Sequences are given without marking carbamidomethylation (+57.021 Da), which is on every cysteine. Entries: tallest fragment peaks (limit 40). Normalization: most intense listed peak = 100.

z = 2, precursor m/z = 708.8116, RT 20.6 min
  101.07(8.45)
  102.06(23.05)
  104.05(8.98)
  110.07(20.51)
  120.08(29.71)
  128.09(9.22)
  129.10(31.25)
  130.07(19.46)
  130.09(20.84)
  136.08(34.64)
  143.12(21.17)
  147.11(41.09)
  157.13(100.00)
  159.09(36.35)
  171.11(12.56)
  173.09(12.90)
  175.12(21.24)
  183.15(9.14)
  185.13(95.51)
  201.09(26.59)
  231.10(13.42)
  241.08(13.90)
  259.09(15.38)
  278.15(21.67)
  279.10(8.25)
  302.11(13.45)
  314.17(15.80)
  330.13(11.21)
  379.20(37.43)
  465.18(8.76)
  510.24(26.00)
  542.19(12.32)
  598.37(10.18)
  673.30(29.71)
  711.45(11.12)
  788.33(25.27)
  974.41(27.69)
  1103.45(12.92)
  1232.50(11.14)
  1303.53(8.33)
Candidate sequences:
1. LAEEWDYMTMK, probability 0.99
Formula: C63H93N13O20S2 | Monoisotopic mass: 1415.6101 Da | Precursor mass error: -1.0 ppm | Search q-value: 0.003 | Protein: Amine oxidase [flavin-containing] B (Maob, Q8BW75) | Location: 139-149 | Taxon: Mus musculus
Peak labels:
- 102.06: immonium E
- 104.05: immonium M
- 129.10: y1-H2O
- 130.09: y1-NH3
- 136.08: immonium Y
- 147.11: y1
- 157.13: a2
- 159.09: immonium W
- 173.09: int(AE-CO)
- 185.13: b2
- 201.09: int(AE)
- 231.10: int(EE-CO)
- 241.08: int(EE-H2O)
- 259.09: int(EE)
- 278.15: y2
- 279.10: int(DY)
- 302.11: int(WD)
- 314.17: b3
- 330.13: int(AEE)
- 379.20: y3
- 465.18: int(WDY)
- 510.24: y4
- 673.30: y5
- 788.33: y6
- 974.41: y7
- 1103.45: y8
- 1232.50: y9
- 1303.53: y10

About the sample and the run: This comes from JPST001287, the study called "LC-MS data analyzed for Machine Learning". Sample: Mus musculus. The sample: strain: C57BL/6; material: liver; health: healthy adult male; extract: tryptic and Lys-C peptides. Digestion enzyme: trypsin. Analysis was carried out on Q Exactive.